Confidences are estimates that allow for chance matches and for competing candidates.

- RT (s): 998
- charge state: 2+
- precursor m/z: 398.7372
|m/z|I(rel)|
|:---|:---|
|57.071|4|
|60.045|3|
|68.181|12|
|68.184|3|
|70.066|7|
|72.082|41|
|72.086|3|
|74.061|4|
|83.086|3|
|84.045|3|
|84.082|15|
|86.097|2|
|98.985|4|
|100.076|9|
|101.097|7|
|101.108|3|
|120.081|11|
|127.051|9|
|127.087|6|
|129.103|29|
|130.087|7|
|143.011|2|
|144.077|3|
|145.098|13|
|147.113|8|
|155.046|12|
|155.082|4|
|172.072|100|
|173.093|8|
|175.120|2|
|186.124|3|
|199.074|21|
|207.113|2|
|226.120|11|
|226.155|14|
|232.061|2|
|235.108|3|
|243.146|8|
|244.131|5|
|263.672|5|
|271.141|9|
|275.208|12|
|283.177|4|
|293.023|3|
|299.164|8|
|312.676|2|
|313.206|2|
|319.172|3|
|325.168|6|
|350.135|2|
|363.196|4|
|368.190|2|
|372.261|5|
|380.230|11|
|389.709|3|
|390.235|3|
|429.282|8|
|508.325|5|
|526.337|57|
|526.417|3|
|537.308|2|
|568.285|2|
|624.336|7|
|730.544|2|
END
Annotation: 147.113: y1, 275.208: y2, 372.261: y3, 429.282: y4, 526.337: y5, 263.672: y5²⁺, 313.206: y6²⁺, 172.072: b2, 271.141: b3, 368.190: b4, 129.103: y1-H2O, 130.087: y1-NH3, 155.046: b2-NH3, 144.077: a2, 243.146: a3, 127.087: int. PG-CO, 155.082: int. PG, 226.155: int. PK, 283.177: int. GPK, 380.230: int. PGPK, 70.066: P immonium, 72.082: V immonium, 84.082: K-NH3 immonium, 101.108: K immonium
Candidate sequences: {"GNVPGPKK": 0.99}
Modifications: none
Elemental formula: C35H61N11O10
Calculated monoisotopic mass: 795.4603 Da
Bonds covered: 6 of 7
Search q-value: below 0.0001
Species: Staphylococcus aureus
Observed mass: 795.460 Da
Order not shown by the fragments: G1-N2

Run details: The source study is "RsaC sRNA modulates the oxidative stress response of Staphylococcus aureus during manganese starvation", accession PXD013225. Species sampled: Staphylococcus aureus. Conditions of this sample: material: cytoplasmic proteins; method: label-free nanoLC-MS/MS. Digestion protease: trypsin.